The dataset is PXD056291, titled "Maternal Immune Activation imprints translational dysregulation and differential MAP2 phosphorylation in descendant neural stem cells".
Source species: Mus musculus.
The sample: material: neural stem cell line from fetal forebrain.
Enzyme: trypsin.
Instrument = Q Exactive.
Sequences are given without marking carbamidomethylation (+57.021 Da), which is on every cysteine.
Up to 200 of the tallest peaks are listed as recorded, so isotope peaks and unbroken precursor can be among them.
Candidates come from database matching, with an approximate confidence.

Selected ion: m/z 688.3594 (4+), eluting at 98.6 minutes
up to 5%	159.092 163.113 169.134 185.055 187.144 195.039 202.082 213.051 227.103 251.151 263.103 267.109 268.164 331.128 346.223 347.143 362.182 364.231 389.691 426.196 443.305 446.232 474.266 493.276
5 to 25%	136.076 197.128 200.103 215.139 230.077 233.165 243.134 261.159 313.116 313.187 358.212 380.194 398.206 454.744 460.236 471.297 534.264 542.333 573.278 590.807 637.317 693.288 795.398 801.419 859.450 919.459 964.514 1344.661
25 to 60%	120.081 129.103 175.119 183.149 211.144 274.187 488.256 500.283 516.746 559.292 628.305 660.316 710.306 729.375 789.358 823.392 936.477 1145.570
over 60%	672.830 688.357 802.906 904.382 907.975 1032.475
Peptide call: DNTIEHLLPLFLAQLKDECPEVR
Certainty: 0.99
Calculated mass: 2749.4109 Da
Precursor mass error: -0.9 ppm
Backbone bonds with an ion: 18 of 22
Observed mass: 2749.408 Da
Residues the ladder does not order: D1-N2, I4-H6, P20-E21
Peak assignments: immonium F at 120.08; y1 at 175.12; int(LP-CO) at 183.15; int(TI-CO) at 187.14; int(TI-H2O) at 197.13; int(AQ) at 200.10; a2 at 202.08; int(LP) at 211.14; b2-NH3 at 213.05; int(TI) at 215.14; int(PE) at 227.10; b2 at 230.08; int(LF-CO) at 233.17; int(IE) at 243.13; int(HL) at 251.15; int(LF) at 261.16; int(EH) at 267.11; y2 at 274.19; b3-H2O at 313.12; int(LAQ) at 313.19; b3 at 331.13; b6-NH3^2+ at 347.14; int(PLF) at 358.21; int(IEH-H2O) at 362.18; int(HLL) at 364.23; int(IEH) at 380.19; b4-H2O at 426.20; b8-NH3^2+ at 460.24; int(LPLF) at 471.30; int(IEHL) at 493.28; y4 at 500.28; y8^2+ at 516.75; int(PLFLA) at 542.33; y9^2+ at 573.28; y10-H2O^2+ at 628.31; y10^2+ at 637.32; y5 at 660.32; y11^2+ at 672.83; prec^4+ at 688.36; b6-NH3 at 693.29; b6 at 710.31; y12^2+ at 729.38; y6 at 789.36; a7 at 795.40; y13^2+ at 802.91; b7 at 823.39; y14^2+ at 859.45; y7 at 904.38; y15^2+ at 907.98; b8-NH3 at 919.46; b8 at 936.48; y16^2+ at 964.51; y8 at 1032.48; y9 at 1145.57; y11 at 1344.66